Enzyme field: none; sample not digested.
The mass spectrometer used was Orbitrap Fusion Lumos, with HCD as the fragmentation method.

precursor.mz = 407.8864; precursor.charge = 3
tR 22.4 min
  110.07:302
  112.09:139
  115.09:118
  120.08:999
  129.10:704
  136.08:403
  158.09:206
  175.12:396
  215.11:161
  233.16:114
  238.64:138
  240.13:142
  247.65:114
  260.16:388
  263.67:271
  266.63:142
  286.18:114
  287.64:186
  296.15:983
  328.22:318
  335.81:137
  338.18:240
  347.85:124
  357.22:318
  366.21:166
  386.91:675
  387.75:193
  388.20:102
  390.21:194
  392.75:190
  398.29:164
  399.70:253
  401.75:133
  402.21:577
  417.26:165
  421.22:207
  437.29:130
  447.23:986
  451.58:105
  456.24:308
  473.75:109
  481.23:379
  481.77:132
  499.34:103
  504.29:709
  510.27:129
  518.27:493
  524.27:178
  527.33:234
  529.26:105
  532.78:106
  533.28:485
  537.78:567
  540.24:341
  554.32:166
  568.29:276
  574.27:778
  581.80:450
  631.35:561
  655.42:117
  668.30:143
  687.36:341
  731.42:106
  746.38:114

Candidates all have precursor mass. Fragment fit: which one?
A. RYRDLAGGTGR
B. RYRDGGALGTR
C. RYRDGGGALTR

A, peptide RYRDLAGGTGR. The b and y ion matches total 10 for A, 8 for B and 8 for C.

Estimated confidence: 99%
Matched peaks:
R-NH3 immonium 112.09
Y immonium 136.08
y1-NH3 158.09
y1 175.12
y2-NH3 215.11
b3++ 238.64
b4-NH3++ 287.64
b4++ 296.15
y4 390.21
parent-NH3+++ 402.21
y5 447.23
y6 518.27
b10++ 524.27
y10++ 533.28
b4-NH3 574.27
y7 631.35
b5-NH3 687.36
y8 746.38
Probable second peptide in the scan: FIRHQSDRY, 3+, precursor 407.88. Ions: y2 338.18, b3 417.26, y4 540.24, b4 554.32, y5 668.30